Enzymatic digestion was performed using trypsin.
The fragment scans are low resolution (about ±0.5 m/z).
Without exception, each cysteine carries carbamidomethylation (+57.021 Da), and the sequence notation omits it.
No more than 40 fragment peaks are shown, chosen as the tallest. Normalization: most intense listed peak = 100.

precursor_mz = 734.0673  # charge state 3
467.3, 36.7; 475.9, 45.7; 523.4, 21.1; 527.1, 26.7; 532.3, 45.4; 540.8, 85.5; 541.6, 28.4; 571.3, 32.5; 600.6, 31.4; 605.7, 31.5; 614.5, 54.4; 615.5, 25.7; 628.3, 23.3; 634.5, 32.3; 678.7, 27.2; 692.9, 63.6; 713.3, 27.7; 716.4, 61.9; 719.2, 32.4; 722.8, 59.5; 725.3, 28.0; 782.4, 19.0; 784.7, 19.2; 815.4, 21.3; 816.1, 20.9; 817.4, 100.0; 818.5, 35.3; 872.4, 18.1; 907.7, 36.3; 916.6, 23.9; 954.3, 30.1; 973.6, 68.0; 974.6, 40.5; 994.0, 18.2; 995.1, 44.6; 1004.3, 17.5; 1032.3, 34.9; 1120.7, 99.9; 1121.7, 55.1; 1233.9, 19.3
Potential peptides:
- IKSLPEGFAHPKIGSNYSVR (prob. 60%)
Neutral mass: 2199.180 Da
Peak labels: 540.8 = b10++; 725.3 = y6 or b7; 782.4 = y7; 872.4 = b8; 1120.7 = y10; 1121.7 = y10 isotope